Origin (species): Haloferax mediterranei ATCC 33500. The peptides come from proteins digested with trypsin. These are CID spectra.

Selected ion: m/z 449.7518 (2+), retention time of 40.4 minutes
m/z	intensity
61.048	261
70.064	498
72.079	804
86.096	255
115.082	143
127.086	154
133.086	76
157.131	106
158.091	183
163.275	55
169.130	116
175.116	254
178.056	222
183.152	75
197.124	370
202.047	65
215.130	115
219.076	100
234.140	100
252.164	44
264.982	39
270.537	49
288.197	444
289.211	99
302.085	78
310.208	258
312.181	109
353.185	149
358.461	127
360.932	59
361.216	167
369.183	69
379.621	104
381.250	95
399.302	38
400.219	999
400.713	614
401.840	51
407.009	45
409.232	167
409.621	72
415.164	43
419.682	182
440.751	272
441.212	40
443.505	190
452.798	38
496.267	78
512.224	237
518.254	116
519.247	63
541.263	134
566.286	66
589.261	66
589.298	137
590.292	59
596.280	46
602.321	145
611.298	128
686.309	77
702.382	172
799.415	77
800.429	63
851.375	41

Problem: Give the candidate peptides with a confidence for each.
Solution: {"VPIADDIR": 0.99}

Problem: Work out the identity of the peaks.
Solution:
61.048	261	unassigned
70.064	498	imm. P
72.079	804	imm. V
86.096	255	imm. L/I
115.082	143	unassigned
127.086	154	unassigned
133.086	76	unassigned
157.131	106	unassigned
158.091	183	y1-NH3
163.275	55	unassigned
169.130	116	a2
175.116	254	y1
178.056	222	unassigned
183.152	75	unassigned
197.124	370	b2
202.047	65	unassigned
215.130	115	unassigned
219.076	100	unassigned
234.140	100	unassigned
252.164	44	unassigned
264.982	39	unassigned
270.537	49	unassigned
288.197	444	y2
289.211	99	unassigned
302.085	78	unassigned
310.208	258	b3
312.181	109	unassigned
353.185	149	unassigned
358.461	127	unassigned
360.932	59	unassigned
361.216	167	unassigned
369.183	69	unassigned
379.621	104	unassigned
381.250	95	b4
399.302	38	unassigned
400.219	999	y7^2
400.713	614	unassigned
401.840	51	unassigned
407.009	45	unassigned
409.232	167	unassigned
409.621	72	unassigned
415.164	43	unassigned
419.682	182	unassigned
440.751	272	precursor-H2O^2
441.212	40	unassigned
443.505	190	unassigned
452.798	38	unassigned
496.267	78	b5
512.224	237	unassigned
518.254	116	y4
519.247	63	unassigned
541.263	134	unassigned
566.286	66	unassigned
589.261	66	unassigned
589.298	137	y5
590.292	59	unassigned
596.280	46	unassigned
602.321	145	unassigned
611.298	128	b6
686.309	77	unassigned
702.382	172	y6
799.415	77	y7
800.429	63	unassigned
851.375	41	unassigned

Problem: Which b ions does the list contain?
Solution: b2, b3, b4, b5 and b6.

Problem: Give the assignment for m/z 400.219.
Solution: m/z 400.219 is y7^2: the last 7 residues (PIADDIR), charge 2+.

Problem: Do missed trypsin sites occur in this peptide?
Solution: There are none.